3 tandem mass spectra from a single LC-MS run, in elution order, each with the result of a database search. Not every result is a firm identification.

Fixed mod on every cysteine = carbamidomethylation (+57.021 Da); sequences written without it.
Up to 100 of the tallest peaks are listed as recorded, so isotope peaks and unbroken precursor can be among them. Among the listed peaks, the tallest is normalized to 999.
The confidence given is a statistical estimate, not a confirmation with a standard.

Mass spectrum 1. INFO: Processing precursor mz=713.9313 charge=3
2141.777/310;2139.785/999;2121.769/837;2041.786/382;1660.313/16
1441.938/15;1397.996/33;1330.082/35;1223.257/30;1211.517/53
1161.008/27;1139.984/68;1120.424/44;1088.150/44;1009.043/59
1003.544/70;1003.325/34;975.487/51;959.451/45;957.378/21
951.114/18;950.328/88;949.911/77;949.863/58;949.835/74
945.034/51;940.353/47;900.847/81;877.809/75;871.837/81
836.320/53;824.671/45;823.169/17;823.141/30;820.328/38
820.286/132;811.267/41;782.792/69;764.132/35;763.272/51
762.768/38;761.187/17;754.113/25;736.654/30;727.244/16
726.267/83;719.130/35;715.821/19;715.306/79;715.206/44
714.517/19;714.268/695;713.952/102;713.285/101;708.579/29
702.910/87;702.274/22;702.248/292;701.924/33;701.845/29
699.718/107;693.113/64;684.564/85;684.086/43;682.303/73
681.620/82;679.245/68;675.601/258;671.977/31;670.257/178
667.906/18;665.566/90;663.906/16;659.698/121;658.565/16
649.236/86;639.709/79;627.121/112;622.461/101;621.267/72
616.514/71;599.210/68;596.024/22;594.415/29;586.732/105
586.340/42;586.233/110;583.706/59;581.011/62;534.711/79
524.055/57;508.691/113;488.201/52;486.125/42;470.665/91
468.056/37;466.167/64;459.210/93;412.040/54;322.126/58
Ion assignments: 1003.33 [y8], 583.71 [y9^2 +Y], 762.77 [y12^2 +SDR], 820.29 [y13^2 +D], 670.26 [b12^2], 534.71 [y9-H3PO4^2], 811.27 [y13-H2O^2], 871.84 [y15-H3PO4^2], 940.35 [y16-H2O^2], 599.21 [b6-NH3], 957.38 [b9-NH3], 1120.42 [b10-NH3], 782.79 [b14-H2O^2], 763.27 [y12^2+i]
Peptide call: QNGSNDSDRYSDNEEDS(ph)K
Chance of being right: 55%
Lower-ranked matches: QNGSNDSDRYS(ph)DNEEDSK [30%]
The fragments leave the site open.

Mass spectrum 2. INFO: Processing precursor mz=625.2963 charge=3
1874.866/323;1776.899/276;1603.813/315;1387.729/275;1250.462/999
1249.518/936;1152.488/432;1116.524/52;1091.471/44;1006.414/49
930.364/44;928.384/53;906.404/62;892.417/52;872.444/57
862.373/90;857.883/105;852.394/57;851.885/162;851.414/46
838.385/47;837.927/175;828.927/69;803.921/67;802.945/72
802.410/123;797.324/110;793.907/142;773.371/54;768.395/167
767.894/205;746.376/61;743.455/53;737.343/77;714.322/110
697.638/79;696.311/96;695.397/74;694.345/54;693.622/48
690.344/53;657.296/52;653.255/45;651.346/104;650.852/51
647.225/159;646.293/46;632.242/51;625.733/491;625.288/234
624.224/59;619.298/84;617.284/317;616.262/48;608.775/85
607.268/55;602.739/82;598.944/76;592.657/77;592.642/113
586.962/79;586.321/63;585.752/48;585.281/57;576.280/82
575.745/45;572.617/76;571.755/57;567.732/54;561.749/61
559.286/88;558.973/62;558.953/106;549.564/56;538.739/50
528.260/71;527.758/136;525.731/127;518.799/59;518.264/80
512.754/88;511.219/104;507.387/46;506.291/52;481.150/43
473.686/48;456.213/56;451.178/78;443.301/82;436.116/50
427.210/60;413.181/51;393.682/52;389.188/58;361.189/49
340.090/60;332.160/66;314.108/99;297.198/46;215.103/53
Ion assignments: 443.30 [y4], 586.32 [y11^2], 650.85 [y12^2 +E], 1387.73 [y13 +S], 767.89 [y14^2 +F], 340.09 [b3 +TAS(ph)], 473.69 [b8^2], 1603.81 [y15-H3PO4], 802.41 [y15-H3PO4^2], 837.93 [y16-H3PO4^2], 389.19 [b4-H3PO4], 592.64 [prec-H3PO4^3], 619.30 [prec-H2O^3], 768.40 [y14^2+i]
Peptide call: TAS(ph)FSESRADEVAPAKK
Chance of being right: 98%

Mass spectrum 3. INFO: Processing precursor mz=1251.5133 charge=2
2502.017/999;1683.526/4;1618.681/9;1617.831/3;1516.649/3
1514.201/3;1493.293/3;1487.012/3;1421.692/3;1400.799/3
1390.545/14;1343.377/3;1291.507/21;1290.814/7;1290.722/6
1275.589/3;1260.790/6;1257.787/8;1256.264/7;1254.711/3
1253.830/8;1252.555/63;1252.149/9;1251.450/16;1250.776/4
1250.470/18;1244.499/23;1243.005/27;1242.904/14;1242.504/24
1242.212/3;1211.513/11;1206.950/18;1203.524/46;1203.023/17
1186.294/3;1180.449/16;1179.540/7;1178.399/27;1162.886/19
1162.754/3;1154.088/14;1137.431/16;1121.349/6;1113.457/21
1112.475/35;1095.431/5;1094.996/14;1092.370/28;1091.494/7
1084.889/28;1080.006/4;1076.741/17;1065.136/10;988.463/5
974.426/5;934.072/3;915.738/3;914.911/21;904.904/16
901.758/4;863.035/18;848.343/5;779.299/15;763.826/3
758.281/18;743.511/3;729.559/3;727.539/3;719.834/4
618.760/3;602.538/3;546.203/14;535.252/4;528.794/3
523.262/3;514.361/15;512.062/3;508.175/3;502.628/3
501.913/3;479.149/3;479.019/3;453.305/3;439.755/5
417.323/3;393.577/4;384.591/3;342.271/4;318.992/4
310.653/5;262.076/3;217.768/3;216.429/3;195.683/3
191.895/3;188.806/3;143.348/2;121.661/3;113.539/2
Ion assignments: 546.20 [y3 +Y(ph)QR], 1178.40 [y9], 1291.51 [y10 +L], 1390.55 [y11 +V], 1618.68 [y13 +EV], 1137.43 [y19^2], 1112.48 [b10], 1211.51 [b11 +V], 779.30 [b7-H2O], 1242.50 [prec-H2O^2], 1243.01 [prec-H2O^2+i]
Peptide call: EVFSSCSSEVVLSGDDEEY(ph)QR
Chance of being right: 85%

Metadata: Sample species: Homo sapiens. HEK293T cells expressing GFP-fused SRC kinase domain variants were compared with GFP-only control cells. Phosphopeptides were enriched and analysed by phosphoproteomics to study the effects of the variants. Experimental condition: strain: HEK293T; material: cell lysate; extract: TiO2 phosphopeptide enrichment. Peptides were generated by digestion with trypsin.